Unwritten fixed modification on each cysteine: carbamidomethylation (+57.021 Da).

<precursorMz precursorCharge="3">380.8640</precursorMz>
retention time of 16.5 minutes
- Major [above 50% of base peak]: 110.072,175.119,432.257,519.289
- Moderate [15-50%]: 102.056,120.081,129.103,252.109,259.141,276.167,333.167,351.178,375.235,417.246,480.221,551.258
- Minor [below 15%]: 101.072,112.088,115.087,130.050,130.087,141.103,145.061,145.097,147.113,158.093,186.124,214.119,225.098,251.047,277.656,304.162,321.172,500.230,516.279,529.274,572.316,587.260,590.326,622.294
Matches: {"HNVEAASGVTR": 0.99}
Mods: none | Molecular formula: C46H77N17O17 | Precursor mass error: +1.6 ppm | Intensity explained: 74% | Backbone bonds with an ion: 9 of 10 | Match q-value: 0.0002 | Observed mass: 1139.570 Da | Residues whose order the peaks leave open: H1-N2
What each peak is: 110.07 (imm H), 519.29 (y5), 432.26 (y4), 175.12 (y1), 551.26 (b5), 252.11 (b2), 480.22 (b4), 351.18 (b3), 276.17 (y2), 102.06 (imm E), 375.24 (y3), 333.17 (b3-H2O), 259.14 (y2-NH3), 158.09 (y1-NH3), 590.33 (y6), 622.29 (b6), 112.09 (imm R-NH3), 186.12 (int NV-CO), 572.32 (y6-H2O), 214.12 (int NV), 145.06 (int SG)

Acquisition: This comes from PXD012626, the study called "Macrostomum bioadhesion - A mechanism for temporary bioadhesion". Sample from Macrostomum lignano. Recorded for this sample: strain: DV1; material: tail tissue; extract: deglycosylated. Protease used: trypsin. Which instrument and fragmentation? Q Exactive and HCD.